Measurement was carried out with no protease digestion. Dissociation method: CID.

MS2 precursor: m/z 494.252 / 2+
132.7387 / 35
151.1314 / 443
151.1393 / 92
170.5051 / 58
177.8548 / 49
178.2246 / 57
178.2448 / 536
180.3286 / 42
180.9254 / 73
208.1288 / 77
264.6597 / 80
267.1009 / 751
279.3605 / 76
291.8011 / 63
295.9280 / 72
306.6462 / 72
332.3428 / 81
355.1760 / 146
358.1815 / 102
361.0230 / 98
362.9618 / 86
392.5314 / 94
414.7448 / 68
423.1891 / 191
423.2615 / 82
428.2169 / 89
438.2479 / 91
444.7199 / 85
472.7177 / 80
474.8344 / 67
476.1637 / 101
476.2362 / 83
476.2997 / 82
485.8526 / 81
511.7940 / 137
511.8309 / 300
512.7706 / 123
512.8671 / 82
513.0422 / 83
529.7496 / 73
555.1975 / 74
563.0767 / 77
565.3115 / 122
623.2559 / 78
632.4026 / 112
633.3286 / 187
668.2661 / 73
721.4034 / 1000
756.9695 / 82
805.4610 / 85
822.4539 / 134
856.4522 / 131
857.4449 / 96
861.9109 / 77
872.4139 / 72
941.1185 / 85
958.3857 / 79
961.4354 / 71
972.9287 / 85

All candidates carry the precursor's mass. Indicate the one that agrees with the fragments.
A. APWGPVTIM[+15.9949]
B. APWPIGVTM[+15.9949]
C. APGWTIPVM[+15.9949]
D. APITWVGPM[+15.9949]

Candidate B.

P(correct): 99%
Marked peaks:
  267.1009 y2
  355.1760 b3
  423.1891 y4
  565.3115 b5
  633.3286 y6
  721.4034 b7
  822.4539 b8